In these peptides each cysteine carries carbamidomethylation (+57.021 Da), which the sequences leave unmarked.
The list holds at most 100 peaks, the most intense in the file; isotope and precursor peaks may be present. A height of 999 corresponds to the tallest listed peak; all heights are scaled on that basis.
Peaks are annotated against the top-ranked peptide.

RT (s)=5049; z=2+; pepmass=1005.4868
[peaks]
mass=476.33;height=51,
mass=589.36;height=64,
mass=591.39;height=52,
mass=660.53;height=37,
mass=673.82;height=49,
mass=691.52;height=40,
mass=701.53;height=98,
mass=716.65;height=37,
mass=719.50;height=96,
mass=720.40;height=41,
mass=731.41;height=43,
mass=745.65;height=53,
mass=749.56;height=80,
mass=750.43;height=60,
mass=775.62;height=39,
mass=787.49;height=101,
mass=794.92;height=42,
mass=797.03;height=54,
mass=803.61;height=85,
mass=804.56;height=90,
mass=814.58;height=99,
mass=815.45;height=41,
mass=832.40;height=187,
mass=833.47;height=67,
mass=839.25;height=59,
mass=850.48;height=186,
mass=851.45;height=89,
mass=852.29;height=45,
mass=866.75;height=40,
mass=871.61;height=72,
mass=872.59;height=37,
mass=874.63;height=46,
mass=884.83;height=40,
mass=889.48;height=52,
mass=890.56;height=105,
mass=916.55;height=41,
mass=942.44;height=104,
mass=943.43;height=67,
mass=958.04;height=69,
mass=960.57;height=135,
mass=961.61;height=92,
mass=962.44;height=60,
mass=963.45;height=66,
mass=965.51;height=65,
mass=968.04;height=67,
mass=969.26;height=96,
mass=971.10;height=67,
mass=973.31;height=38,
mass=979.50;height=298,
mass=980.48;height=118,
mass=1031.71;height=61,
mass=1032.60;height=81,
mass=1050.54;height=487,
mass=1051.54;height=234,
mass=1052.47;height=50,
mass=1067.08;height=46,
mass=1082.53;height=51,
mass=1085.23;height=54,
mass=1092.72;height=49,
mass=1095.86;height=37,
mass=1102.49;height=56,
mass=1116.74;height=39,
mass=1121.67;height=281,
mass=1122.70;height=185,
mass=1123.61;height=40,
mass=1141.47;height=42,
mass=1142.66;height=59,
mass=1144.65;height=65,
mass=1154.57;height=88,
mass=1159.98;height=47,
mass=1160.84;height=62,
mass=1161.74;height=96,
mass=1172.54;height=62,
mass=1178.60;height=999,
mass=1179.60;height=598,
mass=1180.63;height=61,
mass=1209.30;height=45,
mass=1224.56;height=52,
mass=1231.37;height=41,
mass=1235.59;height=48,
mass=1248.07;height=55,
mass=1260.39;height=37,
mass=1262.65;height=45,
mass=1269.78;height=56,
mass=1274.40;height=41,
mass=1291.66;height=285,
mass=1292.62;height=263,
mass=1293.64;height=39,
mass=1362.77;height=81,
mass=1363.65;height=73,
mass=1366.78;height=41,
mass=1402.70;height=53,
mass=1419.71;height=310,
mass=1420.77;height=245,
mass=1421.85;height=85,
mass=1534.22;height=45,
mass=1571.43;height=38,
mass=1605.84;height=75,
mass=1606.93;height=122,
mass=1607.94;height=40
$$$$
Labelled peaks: 476.33 -> y4, 589.36 -> y5, 591.39 -> b5, 701.53 -> y14-H2O^2 or b7-H2O, 719.50 -> b7, 720.40 -> b7 13C, 731.41 -> y6-H2O, 749.56 -> y6, 803.61 -> y15^2, 804.56 -> a8, 814.58 -> b8-H2O, 815.45 -> b8-H2O 13C, 832.40 -> b8 or y7-H2O, 850.48 -> y7, 851.45 -> y7 13C, 889.48 -> b9, 942.44 -> b10-H2O, 943.43 -> b10-H2O 13C, 960.57 -> b10, 961.61 -> b10 13C, 979.50 -> y8, 980.48 -> y8 13C, 1031.71 -> b11, 1032.60 -> y9-H2O, 1050.54 -> y9, 1051.54 -> y9 13C, 1121.67 -> y10, 1122.70 -> y10 13C, 1142.66 -> b12-H2O, 1178.60 -> y11, 1179.60 -> y11 13C, 1291.66 -> y12, 1292.62 -> y12 13C, 1362.77 -> y13, 1363.65 -> y13 13C, 1402.70 -> y14-NH3, 1419.71 -> y14, 1420.77 -> y14 13C, 1605.84 -> y15
Call: YGIAWGALGAAETCLETAR
Est. probability: 99%
Modified residues: only the fixed ones; Chemical formula: C88H136N24O28S; Intensity explained: 66%; Cleavages seen: 12 of 18; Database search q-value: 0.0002; Source protein: Glutaryl-CoA dehydrogenase, mitochondrial (GCDH, A0A8V0X9H4); Organism: Gallus gallus; Precursor neutral mass: 2008.959 Da; Residues whose order the peaks leave open: Y1-A4, E16-R19

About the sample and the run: The sample was obtained from Gallus gallus. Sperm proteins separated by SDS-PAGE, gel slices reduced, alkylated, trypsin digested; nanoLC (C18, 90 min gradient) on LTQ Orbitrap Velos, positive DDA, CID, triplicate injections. The sample: material: spermatozoa. For digestion, trypsin was used. The spectra were recorded on LTQ Orbitrap Velos. Fragment masses are of low resolution, good to about 0.5 m/z.